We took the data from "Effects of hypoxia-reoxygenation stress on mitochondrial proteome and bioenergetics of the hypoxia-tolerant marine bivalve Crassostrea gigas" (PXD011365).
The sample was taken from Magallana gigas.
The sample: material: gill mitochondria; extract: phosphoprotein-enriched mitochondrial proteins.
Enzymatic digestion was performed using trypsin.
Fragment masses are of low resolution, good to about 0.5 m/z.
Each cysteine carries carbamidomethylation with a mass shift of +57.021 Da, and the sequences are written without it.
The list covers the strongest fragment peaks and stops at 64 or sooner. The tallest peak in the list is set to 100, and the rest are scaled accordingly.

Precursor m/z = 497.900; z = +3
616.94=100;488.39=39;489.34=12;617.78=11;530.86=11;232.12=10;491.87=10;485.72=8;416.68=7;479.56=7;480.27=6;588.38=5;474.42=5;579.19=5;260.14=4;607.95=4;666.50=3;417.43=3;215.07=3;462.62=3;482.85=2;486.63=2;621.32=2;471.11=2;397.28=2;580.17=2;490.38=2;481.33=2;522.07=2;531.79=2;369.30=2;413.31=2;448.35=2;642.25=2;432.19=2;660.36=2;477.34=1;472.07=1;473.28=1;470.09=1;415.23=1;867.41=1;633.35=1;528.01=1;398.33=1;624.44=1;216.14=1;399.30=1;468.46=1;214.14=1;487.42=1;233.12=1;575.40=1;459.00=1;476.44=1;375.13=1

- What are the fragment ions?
    416.68 y(7)++
  474.42 y(8)++
  530.86 y(9)++
  588.38 y(10)++
  616.94 y(11)++
  666.50 y(12)++
  260.14 b(2)
  607.95 y(11)-H2O++
  232.12 a(2)
  491.87 prec-H2O+++

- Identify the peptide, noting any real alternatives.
  CVGDLDAQSDKQR
Match confidence: very strong
Competing matches: none found

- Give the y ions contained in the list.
  y7, y8, y9, y10, y11 and y12.

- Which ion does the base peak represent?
  That peak, m/z 616.94, is y(11)++: the last 11 residues (GDLDAQSDKQR), charge 2+.

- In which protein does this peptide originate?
  SLIT-ROBO Rho GTPase-activating protein 1 (CGI_10021472, K1Q0J3), residues 340 to 352.